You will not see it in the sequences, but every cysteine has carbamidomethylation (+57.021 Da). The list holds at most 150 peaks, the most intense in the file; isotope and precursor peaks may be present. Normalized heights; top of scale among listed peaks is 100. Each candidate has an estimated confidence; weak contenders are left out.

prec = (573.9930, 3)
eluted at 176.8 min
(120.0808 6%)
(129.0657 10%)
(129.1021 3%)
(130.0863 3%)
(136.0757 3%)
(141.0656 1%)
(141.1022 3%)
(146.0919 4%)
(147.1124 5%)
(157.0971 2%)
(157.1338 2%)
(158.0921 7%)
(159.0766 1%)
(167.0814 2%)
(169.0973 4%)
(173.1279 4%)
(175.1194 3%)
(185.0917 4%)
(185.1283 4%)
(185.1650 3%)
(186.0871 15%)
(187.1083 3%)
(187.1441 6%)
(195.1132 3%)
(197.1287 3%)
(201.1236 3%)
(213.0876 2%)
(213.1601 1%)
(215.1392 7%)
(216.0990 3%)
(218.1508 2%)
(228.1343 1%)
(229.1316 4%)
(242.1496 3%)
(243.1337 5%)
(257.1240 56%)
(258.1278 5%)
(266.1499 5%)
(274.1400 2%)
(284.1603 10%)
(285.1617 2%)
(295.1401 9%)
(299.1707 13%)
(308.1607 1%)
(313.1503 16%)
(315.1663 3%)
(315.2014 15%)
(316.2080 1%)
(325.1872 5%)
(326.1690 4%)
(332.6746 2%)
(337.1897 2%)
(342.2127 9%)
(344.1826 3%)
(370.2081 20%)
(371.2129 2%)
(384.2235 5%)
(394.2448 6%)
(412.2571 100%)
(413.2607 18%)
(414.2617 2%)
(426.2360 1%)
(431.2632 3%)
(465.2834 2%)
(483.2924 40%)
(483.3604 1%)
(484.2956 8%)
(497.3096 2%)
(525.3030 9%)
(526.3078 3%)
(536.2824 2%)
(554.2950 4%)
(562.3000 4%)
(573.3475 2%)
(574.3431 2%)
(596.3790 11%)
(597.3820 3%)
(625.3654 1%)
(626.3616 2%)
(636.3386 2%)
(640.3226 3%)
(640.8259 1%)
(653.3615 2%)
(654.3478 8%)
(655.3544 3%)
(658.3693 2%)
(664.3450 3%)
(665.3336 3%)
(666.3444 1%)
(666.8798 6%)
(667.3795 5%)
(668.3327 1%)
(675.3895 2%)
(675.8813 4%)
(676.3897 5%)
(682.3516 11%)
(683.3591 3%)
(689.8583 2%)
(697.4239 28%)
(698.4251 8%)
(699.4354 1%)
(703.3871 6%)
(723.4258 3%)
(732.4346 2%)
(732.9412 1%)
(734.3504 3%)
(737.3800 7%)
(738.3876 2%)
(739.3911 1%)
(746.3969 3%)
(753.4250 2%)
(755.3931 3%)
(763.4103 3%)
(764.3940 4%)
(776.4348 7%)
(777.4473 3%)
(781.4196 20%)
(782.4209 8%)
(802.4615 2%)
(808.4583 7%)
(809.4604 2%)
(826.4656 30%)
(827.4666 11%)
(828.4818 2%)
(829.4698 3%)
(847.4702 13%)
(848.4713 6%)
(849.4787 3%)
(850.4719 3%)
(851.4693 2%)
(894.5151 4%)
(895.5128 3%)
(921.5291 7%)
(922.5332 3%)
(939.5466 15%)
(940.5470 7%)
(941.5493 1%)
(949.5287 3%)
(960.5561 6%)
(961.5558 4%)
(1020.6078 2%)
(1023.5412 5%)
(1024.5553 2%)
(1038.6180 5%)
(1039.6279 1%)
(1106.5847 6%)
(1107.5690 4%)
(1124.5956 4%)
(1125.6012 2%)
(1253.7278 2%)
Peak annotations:
129.0657	b2
129.1021	y1-H2O
130.0863	y1-NH3
141.1022	internal-AP-CO
147.1124	y1
157.0971	internal-PS-CO
157.1338	internal-LA-CO
158.0921	internal-GQ-CO
167.0814	internal-PS-H2O
169.0973	internal-AP
185.0917	internal-PS
185.1283	internal-LA
185.1650	internal-VL-CO
186.0871	internal-GQ
187.1441	internal-TL-CO
195.1132	internal-PP
197.1287	internal-TL-H2O
201.1236	y2-NH3
213.1601	internal-VL
215.1392	internal-TL
216.0990	internal-SQ
218.1508	y2
228.1343	internal-QV
229.1316	a3
242.1496	y5++
243.1337	internal-LE
257.1240	b3
258.1278	b3 M+1
266.1499	internal-APP
295.1401	internal-PSQ-H2O
299.1707	internal-GQL
313.1503	internal-PSQ
315.1663	internal-SQV
315.2014	y3
316.2080	y3 M+1
326.1690	internal-LET-H2O
337.1897	internal-APPA
342.2127	a4
344.1826	internal-LET
370.2081	b4
371.2129	b4 M+1
394.2448	y4-H2O
412.2571	y4
413.2607	y4 M+1
414.2617	y4 M+2
426.2360	internal-QLPS
483.2924	y5
484.2956	y5 M+1
525.3030	internal-PSQVL
526.3078	internal-PSQVL M+1
536.2824	b6-H2O
554.2950	b6
596.3790	y6
597.3820	y6 M+1
654.3478	internal-PSQVLE
655.3544	internal-PSQVLE M+1
664.3450	b7-H2O
666.8798	y13-H2O++
667.3795	y13-H2O++ M+1
675.8813	y13++
682.3516	b7
683.3591	b7 M+1
697.4239	y7
698.4251	y7 M+1
723.4258	y14-H2O++
732.4346	y14++
732.9412	y14++ M+1
753.4250	a8
763.4103	b8-H2O
764.3940	b8-NH3
781.4196	b8
782.4209	b8 M+1
808.4583	y8-H2O
809.4604	y8-H2O M+1
826.4656	y8
827.4666	y8 M+1
921.5291	y9-H2O
922.5332	y9-H2O M+1
939.5466	y9
940.5470	y9 M+1
941.5493	y9 M+2
1020.6078	y10-H2O
1023.5412	b10
1038.6180	y10
1039.6279	y10 M+1
1106.5847	b11-H2O
1107.5690	b11-NH3
1124.5956	b11
1125.6012	b11 M+1
Likeliest peptide: AGQLPSQVLETLAPPAK
Certainty: almost certain, 99%
Next best: nothing close
Mods: none
Molecular formula: C77H130N20O24
Mass error: +0.3 ppm
Intensity explained: 79%
Bonds covered: 14 of 16
Observed mass: 1718.957 Da
Order not fixed by the main ion series: A1-G2, P5-S6

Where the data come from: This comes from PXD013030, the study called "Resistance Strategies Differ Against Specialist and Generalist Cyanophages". Recorded for this sample: organism: Synechococcus; treatment: cyanophage infection. The protease used was trypsin. Spectra were recorded on Q Exactive using HCD fragmentation.